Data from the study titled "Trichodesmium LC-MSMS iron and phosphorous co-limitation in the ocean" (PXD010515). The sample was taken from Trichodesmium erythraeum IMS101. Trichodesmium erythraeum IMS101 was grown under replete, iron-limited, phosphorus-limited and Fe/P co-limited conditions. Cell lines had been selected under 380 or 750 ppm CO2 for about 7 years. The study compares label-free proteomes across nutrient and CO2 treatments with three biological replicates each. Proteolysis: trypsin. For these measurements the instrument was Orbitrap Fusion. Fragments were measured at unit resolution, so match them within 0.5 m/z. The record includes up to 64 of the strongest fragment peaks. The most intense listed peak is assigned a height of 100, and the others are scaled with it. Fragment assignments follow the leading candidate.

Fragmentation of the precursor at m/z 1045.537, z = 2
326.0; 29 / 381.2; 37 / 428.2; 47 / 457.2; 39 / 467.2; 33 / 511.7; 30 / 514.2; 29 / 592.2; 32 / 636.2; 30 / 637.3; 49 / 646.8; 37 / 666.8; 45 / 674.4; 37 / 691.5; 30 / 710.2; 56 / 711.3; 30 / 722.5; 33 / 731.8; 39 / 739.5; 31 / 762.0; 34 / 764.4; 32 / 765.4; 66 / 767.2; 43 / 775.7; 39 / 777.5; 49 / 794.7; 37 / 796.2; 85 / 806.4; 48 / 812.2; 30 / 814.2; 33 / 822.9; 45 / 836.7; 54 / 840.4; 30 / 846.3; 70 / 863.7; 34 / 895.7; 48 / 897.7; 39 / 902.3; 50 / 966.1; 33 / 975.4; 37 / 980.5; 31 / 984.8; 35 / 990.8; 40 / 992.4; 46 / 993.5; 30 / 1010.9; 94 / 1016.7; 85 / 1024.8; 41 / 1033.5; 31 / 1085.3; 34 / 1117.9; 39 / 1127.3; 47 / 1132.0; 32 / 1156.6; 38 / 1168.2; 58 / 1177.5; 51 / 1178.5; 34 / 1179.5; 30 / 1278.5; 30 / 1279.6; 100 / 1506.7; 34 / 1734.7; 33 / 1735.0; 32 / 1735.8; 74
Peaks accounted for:
- 514.2: b6
- 636.2: y5
- 765.4: y6
- 812.2: b9
- 992.4: y8
- 993.5: y8+i
- 1177.5: y10
- 1178.5: y10+i
- 1278.5: y11
- 1734.7: y16
Sequence: GANIGTANLTNANLEYANLR
Match confidence: 0.90
Bonds covered: 7 of 19
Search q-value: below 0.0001
Protein: Pentapeptide repeat (Tery_3417, Q10Z10)
Organism: Trichodesmium erythraeum
Stretches of unproven order: G1-I4, G5-T6, A7-L9, N11-A12, N13-L14, Y16-R20